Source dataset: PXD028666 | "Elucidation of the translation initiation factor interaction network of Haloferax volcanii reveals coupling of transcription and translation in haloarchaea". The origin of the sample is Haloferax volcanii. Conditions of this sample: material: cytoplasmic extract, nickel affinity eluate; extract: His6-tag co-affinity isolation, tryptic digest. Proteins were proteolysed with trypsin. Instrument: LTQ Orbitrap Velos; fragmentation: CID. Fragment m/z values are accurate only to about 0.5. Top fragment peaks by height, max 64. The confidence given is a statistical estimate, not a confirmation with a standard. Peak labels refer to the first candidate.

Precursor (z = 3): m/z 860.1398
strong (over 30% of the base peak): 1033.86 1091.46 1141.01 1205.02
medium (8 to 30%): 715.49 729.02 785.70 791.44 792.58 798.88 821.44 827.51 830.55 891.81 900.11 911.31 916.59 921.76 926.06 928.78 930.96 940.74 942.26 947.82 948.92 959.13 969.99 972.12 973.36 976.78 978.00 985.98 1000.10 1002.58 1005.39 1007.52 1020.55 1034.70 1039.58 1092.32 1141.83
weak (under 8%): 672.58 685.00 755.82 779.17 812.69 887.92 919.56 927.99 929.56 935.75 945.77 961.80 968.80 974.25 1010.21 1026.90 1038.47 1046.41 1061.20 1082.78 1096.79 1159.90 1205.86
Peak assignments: 1091.46 -> y20 2+ | 1141.01 -> y21 2+ | 1033.86 -> y19 2+ | 1205.02 -> y23 2+ | 785.70 -> y13 2+ | 891.81 -> y15 2+ | 1005.39 -> y18 2+ | 729.02 -> y12 2+ | 976.78 -> y17 2+ | 715.49 -> y5 | 830.55 -> y6
Putative peptide: VAGAVDGGGLLVLLTPSLDDWPTRR
Estimated confidence: almost certain, 99%
Modifications: none
Formula: C115H188N32O35
Theoretical neutral mass: 2577.3915 Da
Bonds covered: 11 of 24
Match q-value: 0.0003
Organism: Haloferax volcanii
Measured neutral mass: 2577.398 Da
Stretches of unproven order: V1-A2, G3-A4, G9-L10, L11-V12, L14-D19, W21-R25